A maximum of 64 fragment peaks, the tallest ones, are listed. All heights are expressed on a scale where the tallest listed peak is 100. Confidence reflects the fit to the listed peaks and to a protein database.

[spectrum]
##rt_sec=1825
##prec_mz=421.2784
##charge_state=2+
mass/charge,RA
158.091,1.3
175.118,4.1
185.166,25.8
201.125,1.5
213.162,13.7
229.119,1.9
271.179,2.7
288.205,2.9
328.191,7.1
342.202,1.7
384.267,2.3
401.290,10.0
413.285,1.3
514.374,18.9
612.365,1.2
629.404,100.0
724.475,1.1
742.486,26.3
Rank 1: VLDIILR, probability 95%
PTMs: none | Mass error: -1.2 ppm | Bond coverage: 6 of 6 | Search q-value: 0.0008 | Precursor neutral mass: 840.542 Da
Annotation:
  175.118 y1 +R
  288.205 y2 +L
  401.290 y3 +I
  514.374 y4 +I
  629.404 y5 +D
  742.486 y6 +L
  213.162 b2 +VL
  328.191 b3 +D
  158.091 y1-17
  271.179 y2-17
  384.267 y3-17
  724.475 y6-18
  185.166 a2
  201.125 internal LD-28
  229.119 internal LD
  342.202 internal LDI

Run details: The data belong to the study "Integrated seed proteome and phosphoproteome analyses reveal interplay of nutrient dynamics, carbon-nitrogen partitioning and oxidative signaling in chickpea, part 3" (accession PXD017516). The sample material stems from Cicer arietinum. Phosphoproteome study of chickpea seeds across three sequential developmental phases (nutrient synthesis, accumulation and utilization), spanning the photoheterotrophic developing seed to mature and germinating seeds. TiO2-enriched phosphopeptides from each phase were analysed in triplicate. Cleaved with trypsin. Instrument for these spectra: TripleTOF 6600.